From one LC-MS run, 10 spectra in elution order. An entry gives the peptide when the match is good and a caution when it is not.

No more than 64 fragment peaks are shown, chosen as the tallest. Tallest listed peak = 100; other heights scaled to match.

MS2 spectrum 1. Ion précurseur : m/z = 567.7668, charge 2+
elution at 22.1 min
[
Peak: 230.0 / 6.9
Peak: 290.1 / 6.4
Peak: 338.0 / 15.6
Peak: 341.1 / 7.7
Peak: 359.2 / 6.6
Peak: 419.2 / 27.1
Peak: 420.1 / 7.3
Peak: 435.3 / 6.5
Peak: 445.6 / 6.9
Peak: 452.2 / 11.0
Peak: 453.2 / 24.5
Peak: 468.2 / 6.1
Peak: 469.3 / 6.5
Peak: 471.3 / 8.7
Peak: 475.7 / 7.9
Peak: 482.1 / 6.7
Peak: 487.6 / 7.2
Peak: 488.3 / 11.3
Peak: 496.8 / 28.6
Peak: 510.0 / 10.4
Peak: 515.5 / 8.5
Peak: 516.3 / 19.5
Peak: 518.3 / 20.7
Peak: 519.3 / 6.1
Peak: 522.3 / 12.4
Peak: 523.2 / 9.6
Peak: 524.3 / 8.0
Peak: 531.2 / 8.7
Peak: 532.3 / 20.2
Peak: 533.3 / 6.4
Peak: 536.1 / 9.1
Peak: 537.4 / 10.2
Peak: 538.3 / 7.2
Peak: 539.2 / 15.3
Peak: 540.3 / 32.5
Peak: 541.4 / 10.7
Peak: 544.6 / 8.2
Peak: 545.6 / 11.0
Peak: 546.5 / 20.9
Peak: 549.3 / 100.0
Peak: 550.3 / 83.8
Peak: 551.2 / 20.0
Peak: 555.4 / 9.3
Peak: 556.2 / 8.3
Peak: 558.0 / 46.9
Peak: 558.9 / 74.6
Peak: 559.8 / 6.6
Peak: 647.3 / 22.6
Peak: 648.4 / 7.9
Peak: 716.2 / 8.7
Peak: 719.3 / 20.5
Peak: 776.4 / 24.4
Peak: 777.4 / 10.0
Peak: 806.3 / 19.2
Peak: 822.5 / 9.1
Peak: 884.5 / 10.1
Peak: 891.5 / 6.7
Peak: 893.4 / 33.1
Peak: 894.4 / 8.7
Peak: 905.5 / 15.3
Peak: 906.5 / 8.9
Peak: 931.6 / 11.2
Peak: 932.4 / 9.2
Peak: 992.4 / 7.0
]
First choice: LTSGEEVEN[Deamidated]R, 98%
Mass error: -0.9 ppm
Explained intensity: 23%
Neutral mass: 1133.519 Da
Fragment matches: 290.1 = y2 | 419.2 = y3 | 518.3 = y4 | 647.3 = y5 | 776.4 = y6 | 359.2 = b4 | 488.3 = b5 | 716.2 = b7 | 341.1 = b4-H2O | 558.9 = prec-H2O²⁺ | 420.1 = y3+i | 519.3 = y4+i | 648.4 = y5+i | 777.4 = y6+i

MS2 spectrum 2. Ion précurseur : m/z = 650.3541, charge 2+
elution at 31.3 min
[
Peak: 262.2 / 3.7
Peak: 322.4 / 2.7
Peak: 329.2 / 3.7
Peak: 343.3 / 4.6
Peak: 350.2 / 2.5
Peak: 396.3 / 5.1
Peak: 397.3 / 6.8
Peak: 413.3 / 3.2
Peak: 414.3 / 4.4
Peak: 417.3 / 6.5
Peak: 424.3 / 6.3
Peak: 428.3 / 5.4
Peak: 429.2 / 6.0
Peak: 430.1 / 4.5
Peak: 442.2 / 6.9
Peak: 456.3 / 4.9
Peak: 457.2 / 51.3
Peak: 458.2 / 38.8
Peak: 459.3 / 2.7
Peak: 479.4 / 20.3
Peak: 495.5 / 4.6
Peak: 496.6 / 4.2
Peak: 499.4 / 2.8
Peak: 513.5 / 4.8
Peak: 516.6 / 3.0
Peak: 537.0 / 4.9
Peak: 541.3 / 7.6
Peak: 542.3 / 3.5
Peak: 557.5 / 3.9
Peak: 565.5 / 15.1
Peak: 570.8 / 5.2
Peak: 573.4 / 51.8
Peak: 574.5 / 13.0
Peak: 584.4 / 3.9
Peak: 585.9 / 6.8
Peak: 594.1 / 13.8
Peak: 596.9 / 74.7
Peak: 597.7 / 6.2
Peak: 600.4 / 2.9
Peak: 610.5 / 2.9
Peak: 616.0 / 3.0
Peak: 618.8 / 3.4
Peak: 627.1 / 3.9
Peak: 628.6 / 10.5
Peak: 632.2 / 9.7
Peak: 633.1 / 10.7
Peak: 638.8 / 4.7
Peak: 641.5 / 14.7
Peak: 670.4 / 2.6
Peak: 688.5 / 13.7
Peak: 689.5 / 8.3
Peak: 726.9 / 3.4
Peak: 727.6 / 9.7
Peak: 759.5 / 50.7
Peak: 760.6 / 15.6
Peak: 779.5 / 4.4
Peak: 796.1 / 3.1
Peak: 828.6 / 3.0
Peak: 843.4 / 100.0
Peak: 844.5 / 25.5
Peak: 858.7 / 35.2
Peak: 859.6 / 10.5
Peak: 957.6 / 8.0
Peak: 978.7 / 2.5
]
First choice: LGGDVVADGVNKR, 99%
Mass error: -0.5 ppm
Explained intensity: 41%
Neutral mass: 1298.694 Da
Peptide ends: one end was not made by the enzyme
Fragment matches: 417.3 = y3 | 516.6 = y4 | 573.4 = y5 | 688.5 = y6 | 759.5 = y7 | 858.7 = y8 | 957.6 = y9 | 479.4 = y9²⁺ | 565.5 = y11²⁺ | 594.1 = y12²⁺ | 343.3 = b4 | 442.2 = b5 | 541.3 = b6 | 727.6 = b8 | 499.4 = y4-NH3 | 670.4 = y6-H2O | 424.3 = b5-H2O | 414.3 = a5 | 641.5 = prec-H2O²⁺ | 542.3 = b6+i | 574.5 = y5+i | 760.6 = y7+i | 859.6 = y8+i

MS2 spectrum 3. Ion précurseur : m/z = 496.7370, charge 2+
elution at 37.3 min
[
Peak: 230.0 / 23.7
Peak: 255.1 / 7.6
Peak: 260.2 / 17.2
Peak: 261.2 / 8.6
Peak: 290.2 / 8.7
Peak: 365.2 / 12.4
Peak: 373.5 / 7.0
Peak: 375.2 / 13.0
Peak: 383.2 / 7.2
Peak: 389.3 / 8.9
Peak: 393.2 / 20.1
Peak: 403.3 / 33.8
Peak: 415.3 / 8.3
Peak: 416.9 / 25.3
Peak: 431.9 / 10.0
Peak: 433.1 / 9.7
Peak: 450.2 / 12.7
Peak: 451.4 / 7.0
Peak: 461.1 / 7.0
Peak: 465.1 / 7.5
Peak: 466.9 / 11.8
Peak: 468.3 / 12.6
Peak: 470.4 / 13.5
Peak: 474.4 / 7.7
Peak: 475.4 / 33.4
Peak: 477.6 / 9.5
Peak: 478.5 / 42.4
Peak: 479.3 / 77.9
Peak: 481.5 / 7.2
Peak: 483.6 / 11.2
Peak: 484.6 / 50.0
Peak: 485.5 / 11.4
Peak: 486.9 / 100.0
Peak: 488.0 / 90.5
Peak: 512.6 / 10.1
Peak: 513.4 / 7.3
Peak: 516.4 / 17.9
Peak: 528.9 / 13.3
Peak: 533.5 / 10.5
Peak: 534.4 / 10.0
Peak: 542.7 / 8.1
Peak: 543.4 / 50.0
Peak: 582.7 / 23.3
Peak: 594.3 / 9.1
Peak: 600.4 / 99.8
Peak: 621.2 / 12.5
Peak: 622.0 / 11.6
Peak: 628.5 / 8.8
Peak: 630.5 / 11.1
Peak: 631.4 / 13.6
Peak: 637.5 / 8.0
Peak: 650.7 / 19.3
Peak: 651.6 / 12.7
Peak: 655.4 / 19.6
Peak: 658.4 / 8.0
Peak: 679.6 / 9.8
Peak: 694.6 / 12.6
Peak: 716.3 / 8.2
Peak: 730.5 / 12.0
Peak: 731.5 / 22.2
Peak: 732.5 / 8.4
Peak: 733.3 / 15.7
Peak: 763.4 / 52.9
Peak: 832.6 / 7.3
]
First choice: NN[Deamidated]YGPADLK, 70% / N[Deamidated]NYGPADLK, 25%
Neutral mass: 991.459 Da
Fragment matches, assuming the first: 260.2 = y2 | 543.4 = y5 | 600.4 = y6 | 763.4 = y7 | 230.0 = b2 | 393.2 = b3 | 450.2 = b4 | 733.3 = b7 | 716.3 = b7-NH3 | 365.2 = a3 | 375.2 = b3-H2O or y3

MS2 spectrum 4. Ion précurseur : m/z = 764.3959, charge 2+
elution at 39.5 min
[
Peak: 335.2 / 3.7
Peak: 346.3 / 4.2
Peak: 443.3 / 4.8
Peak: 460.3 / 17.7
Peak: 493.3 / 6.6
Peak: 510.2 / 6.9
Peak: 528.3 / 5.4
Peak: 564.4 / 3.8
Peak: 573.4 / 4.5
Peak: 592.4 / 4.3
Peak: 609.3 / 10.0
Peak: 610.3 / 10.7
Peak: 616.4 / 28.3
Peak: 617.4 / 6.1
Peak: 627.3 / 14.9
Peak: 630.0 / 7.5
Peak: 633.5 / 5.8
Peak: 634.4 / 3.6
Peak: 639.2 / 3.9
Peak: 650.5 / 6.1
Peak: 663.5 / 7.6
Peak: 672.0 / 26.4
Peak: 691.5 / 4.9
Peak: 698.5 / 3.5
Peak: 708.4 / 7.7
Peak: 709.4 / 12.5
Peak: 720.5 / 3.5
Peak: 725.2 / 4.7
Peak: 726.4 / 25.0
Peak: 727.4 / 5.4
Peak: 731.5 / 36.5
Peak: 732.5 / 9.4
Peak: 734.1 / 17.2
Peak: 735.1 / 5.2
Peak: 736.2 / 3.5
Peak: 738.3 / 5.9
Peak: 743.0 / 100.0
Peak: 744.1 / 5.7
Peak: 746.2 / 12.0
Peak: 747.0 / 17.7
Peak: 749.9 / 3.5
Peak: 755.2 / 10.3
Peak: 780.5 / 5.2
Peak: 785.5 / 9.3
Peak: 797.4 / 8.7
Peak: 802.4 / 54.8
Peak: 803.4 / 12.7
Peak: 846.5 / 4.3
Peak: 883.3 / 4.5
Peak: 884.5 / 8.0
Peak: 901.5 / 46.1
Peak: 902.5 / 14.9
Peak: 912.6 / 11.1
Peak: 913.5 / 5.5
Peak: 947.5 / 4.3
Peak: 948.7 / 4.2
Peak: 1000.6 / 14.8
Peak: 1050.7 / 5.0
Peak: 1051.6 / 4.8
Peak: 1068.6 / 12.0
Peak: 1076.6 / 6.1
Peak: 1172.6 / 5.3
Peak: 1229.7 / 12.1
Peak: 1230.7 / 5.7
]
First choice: GQLGGDVVADGVNK[Carbamyl]R, 90%
Mass error: -1.9 ppm
Explained intensity: 63%
Neutral mass: 1526.777 Da
Fragment matches: 346.3 = y2 | 460.3 = y3 | 616.4 = y5 | 731.5 = y6 | 802.4 = y7 | 901.5 = y8 | 1000.6 = y9 | 1172.6 = y11 | 1229.7 = y12 | 672.0 = y13²⁺ | 528.3 = b6 | 627.3 = b7 | 726.4 = b8 | 797.4 = b9 | 912.6 = b10 | 1068.6 = b12 | 443.3 = y3-NH3 | 785.5 = y7-NH3 | 510.2 = b6-H2O | 609.3 = b7-H2O | 610.3 = b7-NH3 | 708.4 = b8-H2O | 709.4 = b8-NH3 | 780.5 = b9-NH3 | 1050.7 = b12-H2O | 884.5 = y8-NH3 or a10 | 755.2 = prec-H2O²⁺ | 617.4 = y5+i | 727.4 = b8+i | 732.5 = y6+i | 803.4 = y7+i | 902.5 = y8+i | 913.5 = b10+i | 1230.7 = y12+i

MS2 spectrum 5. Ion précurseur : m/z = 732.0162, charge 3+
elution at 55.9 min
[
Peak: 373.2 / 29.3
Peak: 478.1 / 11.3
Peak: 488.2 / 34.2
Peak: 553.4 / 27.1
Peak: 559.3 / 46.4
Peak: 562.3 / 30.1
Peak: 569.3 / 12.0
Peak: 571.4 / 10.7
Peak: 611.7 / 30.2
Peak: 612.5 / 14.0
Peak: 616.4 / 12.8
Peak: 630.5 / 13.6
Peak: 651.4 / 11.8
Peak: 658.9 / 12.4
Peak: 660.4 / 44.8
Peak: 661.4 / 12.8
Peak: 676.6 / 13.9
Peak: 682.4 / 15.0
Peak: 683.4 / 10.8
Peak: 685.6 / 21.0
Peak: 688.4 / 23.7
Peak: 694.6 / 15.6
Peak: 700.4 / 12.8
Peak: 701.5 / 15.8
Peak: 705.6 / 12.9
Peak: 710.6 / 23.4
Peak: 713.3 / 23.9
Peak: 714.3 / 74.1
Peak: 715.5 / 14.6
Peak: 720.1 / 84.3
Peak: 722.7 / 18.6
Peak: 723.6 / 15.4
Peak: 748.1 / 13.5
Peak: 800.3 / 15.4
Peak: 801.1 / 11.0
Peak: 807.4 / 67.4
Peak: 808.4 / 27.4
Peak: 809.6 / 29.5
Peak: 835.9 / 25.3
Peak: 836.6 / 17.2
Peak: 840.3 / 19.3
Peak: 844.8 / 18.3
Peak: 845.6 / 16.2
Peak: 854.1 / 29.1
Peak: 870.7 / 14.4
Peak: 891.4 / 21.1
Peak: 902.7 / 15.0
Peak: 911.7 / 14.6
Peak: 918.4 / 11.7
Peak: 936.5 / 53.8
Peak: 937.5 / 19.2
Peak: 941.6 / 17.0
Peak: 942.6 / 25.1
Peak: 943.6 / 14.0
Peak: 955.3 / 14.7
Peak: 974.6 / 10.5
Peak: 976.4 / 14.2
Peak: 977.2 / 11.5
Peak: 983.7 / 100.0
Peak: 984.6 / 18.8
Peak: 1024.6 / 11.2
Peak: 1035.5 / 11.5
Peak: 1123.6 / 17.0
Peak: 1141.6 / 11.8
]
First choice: EVGN[Deamidated]DAIKETTVEFTADPEK, 90%
Mass error: -2.6 ppm
Explained intensity: 42%
Neutral mass: 2193.027 Da
Fragment matches: 373.2 = y3 | 488.2 = y4 | 559.3 = y5 | 660.4 = y6 | 807.4 = y7 | 936.5 = y8 | 1035.5 = y9 | 748.1 = y13²⁺ | 840.3 = y15²⁺ | 983.7 = y18²⁺ | 700.4 = b7 | 694.6 = b13²⁺ | 854.1 = b16²⁺ | 911.7 = b17²⁺ | 918.4 = y8-H2O | 1141.6 = b11-H2O | 571.4 = b11-H2O²⁺ | 809.6 = b15-H2O²⁺ | 661.4 = y6+i | 808.4 = y7+i | 937.5 = y8+i

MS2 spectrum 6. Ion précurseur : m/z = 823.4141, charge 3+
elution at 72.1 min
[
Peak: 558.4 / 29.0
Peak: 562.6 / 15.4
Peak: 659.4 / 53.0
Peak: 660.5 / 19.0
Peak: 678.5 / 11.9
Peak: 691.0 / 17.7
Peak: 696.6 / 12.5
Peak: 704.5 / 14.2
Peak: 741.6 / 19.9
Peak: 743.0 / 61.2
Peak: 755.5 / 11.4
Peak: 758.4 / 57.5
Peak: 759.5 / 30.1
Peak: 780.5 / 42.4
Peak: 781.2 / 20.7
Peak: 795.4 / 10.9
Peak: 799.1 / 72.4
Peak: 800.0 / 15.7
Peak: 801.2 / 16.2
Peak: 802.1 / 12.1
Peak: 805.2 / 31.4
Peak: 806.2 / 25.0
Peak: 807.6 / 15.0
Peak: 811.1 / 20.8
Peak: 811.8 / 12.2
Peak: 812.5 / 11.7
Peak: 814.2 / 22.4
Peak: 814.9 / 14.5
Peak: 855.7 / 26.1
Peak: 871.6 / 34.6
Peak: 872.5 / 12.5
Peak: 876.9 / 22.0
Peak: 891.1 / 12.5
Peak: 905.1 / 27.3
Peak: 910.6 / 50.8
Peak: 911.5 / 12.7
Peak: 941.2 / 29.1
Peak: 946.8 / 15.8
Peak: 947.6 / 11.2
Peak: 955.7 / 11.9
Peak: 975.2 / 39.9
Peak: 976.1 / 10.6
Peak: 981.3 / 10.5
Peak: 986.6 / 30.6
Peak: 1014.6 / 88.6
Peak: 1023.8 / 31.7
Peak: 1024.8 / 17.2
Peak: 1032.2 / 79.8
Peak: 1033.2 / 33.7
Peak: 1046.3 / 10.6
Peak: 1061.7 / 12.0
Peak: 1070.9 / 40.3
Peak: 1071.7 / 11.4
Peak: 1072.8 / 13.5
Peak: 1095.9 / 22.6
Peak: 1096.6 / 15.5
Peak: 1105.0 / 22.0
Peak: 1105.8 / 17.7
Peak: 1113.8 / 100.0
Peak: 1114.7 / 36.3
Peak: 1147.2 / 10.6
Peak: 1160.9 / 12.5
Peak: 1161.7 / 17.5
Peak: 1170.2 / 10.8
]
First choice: GAIYNEYFEKEHDIVTGVVQR picked at isotope +1, 98%
Explained intensity: 52%
Neutral mass: 2467.220 Da (M+1 peak)
Fragment matches: 558.4 = y5 | 659.4 = y6 | 758.4 = y7 | 871.6 = y8 | 986.6 = y9 | 562.6 = y10²⁺ | 691.0 = y12²⁺ | 755.5 = y13²⁺ | 910.6 = y15²⁺ | 975.2 = y16²⁺ | 1032.2 = y17²⁺ | 1113.8 = y18²⁺ | 743.0 = y18³⁺ | 1170.2 = y19²⁺ | 780.5 = y19³⁺ | 741.6 = b12²⁺ | 799.1 = b13²⁺ | 855.7 = b14²⁺ | 905.1 = b15²⁺ | 955.7 = b16²⁺ | 1147.2 = b20²⁺ | 660.5 = y6+i | 759.5 = y7+i | 872.5 = y8+i

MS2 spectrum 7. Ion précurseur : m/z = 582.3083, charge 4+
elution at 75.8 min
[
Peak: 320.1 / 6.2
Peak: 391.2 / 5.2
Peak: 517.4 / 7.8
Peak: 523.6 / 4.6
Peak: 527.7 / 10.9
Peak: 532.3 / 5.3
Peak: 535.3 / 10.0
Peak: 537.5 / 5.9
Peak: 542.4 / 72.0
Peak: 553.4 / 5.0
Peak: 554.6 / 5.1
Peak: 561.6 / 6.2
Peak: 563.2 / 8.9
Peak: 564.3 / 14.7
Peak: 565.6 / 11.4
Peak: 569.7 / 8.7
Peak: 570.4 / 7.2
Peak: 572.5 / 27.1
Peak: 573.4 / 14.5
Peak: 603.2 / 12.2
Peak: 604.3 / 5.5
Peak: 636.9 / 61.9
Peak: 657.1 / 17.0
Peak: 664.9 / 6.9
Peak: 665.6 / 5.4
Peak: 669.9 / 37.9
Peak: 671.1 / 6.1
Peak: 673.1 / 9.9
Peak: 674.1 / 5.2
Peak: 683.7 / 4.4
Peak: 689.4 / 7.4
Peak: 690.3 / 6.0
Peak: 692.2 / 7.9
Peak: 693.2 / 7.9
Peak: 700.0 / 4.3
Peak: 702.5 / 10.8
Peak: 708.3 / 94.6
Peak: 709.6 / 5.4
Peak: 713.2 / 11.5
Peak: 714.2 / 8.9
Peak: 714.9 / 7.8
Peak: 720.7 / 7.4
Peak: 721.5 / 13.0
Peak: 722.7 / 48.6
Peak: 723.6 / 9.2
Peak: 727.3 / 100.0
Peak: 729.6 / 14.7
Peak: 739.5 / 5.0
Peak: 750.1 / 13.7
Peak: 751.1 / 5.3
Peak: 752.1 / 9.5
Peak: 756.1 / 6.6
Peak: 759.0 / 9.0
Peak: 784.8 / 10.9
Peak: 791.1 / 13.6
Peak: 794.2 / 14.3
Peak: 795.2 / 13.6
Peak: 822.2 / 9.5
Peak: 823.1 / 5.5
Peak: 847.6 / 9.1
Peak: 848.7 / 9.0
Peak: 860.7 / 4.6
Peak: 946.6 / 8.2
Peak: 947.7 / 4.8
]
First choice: FGDVTLLHN[Deamidated]GIIENYHELIK, 35% / FGDVTLLHNGIIEN[Deamidated]YHELIK, 25%
Neutral mass: 2325.204 Da
Fragment matches, assuming the first: 664.9 = y11²⁺ | 722.7 = y12²⁺ | 791.1 = y13²⁺ | 847.6 = y14²⁺ | 565.6 = y14³⁺ | 669.9 = y17³⁺ | 708.3 = y18³⁺ | 727.3 = y19³⁺ | 320.1 = b3 | 603.2 = y15³⁺ or b16-H2O³⁺

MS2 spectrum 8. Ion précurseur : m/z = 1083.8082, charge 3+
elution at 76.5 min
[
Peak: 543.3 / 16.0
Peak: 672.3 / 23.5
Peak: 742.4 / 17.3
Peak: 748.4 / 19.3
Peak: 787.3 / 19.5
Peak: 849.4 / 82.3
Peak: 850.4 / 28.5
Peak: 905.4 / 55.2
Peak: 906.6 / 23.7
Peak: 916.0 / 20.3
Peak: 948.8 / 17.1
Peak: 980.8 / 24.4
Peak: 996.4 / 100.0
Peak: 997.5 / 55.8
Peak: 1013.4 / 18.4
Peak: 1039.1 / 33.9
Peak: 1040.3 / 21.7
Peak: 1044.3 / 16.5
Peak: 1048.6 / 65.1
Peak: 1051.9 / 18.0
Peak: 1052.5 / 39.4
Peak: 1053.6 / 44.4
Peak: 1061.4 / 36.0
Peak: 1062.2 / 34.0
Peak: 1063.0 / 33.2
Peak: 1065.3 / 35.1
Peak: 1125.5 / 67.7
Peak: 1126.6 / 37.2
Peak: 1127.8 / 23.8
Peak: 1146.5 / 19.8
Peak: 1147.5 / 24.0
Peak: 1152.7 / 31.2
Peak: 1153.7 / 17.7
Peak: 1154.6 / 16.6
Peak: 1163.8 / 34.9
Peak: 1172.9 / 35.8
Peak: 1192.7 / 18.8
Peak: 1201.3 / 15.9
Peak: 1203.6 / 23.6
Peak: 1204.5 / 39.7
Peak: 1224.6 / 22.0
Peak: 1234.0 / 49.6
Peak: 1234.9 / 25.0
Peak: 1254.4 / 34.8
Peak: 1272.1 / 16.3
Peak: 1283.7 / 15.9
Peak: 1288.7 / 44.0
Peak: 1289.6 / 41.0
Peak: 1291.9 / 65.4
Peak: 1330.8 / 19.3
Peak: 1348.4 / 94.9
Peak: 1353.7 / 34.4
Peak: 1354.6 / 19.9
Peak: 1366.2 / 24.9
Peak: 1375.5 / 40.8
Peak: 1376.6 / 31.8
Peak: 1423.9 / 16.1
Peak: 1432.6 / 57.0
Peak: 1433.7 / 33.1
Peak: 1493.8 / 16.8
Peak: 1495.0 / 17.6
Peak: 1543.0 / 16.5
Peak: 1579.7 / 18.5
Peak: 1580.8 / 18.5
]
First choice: GKEDIQAYFTAESN[Deamidated]DFGSYEFTNDDGSIK, 65% / GKEDIQAYFTAESNDFGSYEFTNDDGSIK picked at isotope +1, 20%
Neutral mass: 3248.403 Da
Fragment matches, assuming the first: 748.4 = y7 | 849.4 = y8 | 996.4 = y9 | 1125.5 = y10 | 1288.7 = y11 | 1375.5 = y12 | 1432.6 = y13 | 1579.7 = y14 | 948.8 = y17²⁺ | 1013.4 = y18²⁺ | 1172.9 = y21²⁺ | 1254.4 = y22²⁺ | 543.3 = b5 | 742.4 = b7 | 1052.5 = b9 | 1224.6 = b11 | 1353.7 = b12 | 1201.3 = b21²⁺ | 1366.2 = b24²⁺ | 1423.9 = b25²⁺ | 905.4 = b8 or y16²⁺ | 850.4 = y8+i | 997.5 = y9+i | 1126.6 = y10+i | 1289.6 = y11+i | 1354.6 = b12+i | 1376.6 = y12+i | 1433.7 = y13+i | 1580.8 = y14+i

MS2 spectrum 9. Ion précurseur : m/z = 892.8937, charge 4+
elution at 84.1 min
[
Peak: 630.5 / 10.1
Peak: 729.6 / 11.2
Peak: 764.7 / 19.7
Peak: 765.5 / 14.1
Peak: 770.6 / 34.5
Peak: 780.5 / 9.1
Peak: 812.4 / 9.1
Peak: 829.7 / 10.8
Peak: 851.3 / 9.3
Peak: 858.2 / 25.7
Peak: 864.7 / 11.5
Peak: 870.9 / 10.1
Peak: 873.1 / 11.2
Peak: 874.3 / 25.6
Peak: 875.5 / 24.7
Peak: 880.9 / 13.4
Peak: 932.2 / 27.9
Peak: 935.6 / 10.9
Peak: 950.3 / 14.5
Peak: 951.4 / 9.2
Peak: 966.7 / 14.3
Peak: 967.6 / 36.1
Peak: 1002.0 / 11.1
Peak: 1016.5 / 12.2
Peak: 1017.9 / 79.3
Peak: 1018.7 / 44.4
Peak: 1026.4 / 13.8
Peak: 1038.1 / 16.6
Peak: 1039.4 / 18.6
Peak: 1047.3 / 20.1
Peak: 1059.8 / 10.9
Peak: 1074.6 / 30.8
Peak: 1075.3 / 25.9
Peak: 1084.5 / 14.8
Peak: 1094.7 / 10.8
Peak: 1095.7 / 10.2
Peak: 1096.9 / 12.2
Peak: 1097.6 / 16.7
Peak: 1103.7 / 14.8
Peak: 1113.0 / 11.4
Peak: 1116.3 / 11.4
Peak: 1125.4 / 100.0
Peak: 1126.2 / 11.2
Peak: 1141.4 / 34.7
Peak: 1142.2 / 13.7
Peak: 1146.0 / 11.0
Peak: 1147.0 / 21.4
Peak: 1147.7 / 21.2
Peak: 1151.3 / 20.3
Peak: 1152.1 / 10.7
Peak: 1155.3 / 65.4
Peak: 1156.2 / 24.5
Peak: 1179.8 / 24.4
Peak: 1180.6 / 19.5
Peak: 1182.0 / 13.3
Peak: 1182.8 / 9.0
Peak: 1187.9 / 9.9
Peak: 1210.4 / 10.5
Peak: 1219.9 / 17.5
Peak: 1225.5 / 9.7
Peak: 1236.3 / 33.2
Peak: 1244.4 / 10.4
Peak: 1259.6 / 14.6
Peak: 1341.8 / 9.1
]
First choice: THANEFWMIEPEMAFTHLDGLMDAEEDM[Oxidation]LK picked at isotope +1, 60% / THAN[Deamidated]EFWMIEPEMAFTHLDGLMDAEEDM[Oxidation]LK, 10%
Neutral mass: 3567.546 Da (M+1 peak)
Fragment matches, assuming the first: 780.5 = y6 | 851.3 = y7 | 1210.4 = y10 | 1155.3 = y20²⁺ | 770.6 = y20³⁺ | 1341.8 = y23²⁺ | 1259.6 = b10 | 630.5 = b10²⁺ | 1151.3 = b19²⁺ | 1179.8 = b20²⁺ | 1236.3 = b21²⁺ | 1141.4 = b29³⁺

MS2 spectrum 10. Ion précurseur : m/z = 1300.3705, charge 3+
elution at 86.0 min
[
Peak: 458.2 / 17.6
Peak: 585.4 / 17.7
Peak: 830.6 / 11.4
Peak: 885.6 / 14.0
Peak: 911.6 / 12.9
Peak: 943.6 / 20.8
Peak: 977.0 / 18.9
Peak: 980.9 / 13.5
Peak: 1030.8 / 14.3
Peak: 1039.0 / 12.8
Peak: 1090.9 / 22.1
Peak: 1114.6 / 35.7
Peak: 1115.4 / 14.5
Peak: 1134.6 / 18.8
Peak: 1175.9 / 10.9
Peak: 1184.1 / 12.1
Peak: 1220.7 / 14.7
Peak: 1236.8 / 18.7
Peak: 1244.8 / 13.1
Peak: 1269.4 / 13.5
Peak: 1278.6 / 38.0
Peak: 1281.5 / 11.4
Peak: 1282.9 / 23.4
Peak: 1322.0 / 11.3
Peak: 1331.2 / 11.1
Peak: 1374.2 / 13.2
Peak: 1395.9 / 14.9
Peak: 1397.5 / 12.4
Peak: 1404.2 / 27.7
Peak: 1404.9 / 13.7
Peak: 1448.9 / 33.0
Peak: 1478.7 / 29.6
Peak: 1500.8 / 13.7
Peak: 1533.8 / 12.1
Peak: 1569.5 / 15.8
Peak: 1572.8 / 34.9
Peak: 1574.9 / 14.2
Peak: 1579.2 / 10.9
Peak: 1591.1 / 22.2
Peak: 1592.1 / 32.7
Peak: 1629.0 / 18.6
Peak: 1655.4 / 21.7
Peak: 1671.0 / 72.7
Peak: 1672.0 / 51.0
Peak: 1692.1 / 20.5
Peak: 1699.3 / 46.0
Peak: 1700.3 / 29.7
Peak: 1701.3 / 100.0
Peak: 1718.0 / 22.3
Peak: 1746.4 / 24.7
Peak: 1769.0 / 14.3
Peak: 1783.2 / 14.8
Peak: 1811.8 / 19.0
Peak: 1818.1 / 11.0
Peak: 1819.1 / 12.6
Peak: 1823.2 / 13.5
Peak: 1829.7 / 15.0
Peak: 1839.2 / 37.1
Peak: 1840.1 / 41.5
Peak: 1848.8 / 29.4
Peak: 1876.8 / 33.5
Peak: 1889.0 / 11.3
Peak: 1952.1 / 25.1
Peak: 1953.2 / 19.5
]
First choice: ALELAPFGYFYSVLVFQ[Deamidated]LPMMYLIFIIQSIIEK picked at isotope +1, 85%
Explained intensity: 52%
Neutral mass: 3898.090 Da (M+1 peak)
Fragment matches: 830.6 = y7 | 943.6 = y8 | 1090.9 = y9 | 1839.2 = y15 | 1952.1 = y16 | 977.0 = y16²⁺ | 1114.6 = y18²⁺ | 1220.7 = y20²⁺ | 1579.2 = y26²⁺ | 1701.3 = y28²⁺ | 1671.0 = b15 | 1818.1 = b16 | 1030.8 = b18²⁺ | 1404.9 = b24²⁺ | 1478.7 = b25²⁺ | 1655.4 = b28²⁺ | 1699.3 = b29²⁺ | 1876.8 = b32²⁺ | 1692.1 = y28-H2O²⁺ | 1848.8 = y31-H2O²⁺ | 1282.9 = b22-H2O²⁺ | 1244.8 = a11 | 1672.0 = b15+i | 1819.1 = b16+i | 1840.1 = y15+i | 1953.2 = y16+i

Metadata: Recorded for this sample: medium: YCFA medium. The peptides come from proteins digested with trypsin. How were the ions fragmented? By CID. Expect fragment mass errors of up to 0.5 m/z.